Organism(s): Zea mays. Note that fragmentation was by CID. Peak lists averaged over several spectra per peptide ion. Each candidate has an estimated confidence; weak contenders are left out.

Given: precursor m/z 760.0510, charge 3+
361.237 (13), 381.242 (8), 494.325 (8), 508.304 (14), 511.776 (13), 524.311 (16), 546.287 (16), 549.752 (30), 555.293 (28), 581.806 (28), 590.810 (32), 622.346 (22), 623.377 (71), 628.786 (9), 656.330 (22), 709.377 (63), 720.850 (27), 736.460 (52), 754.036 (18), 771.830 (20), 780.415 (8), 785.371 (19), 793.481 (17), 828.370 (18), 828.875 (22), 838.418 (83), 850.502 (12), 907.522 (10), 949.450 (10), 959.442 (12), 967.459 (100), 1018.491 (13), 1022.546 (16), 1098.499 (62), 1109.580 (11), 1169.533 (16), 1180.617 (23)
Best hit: NKPIAVIGGGDSAMEESNFLTK
Match confidence: 0.99
Formula: C98H160N26O34S
Share of listed intensity explained: 99%
Assignments:
967.459	y8
838.418	y7
623.377	b6
709.377	y6
1098.499	y9
736.460	b7
590.810	b13^2
549.752	y9^2
581.806	b13-18^2
555.293	b12^2
720.850	b15^2
1180.617	b13
656.330	b14^2
622.346	y5
828.875	y16^2 isotope
771.830	y15^2
785.371	b16^2
828.370	y16^2
754.036	precursor-18^3
793.481	b8
524.311	b5
546.287	b12-18^2
1169.533	y10
1022.546	b11
508.304	y4
511.776	b11^2
1018.491	y20^2
361.237	y3
959.442	b19^2
850.502	b9
1109.580	b12
907.522	b10
949.450	y8-18
628.786	y11^2
381.242	int. PIAV
494.325	int. PIAVI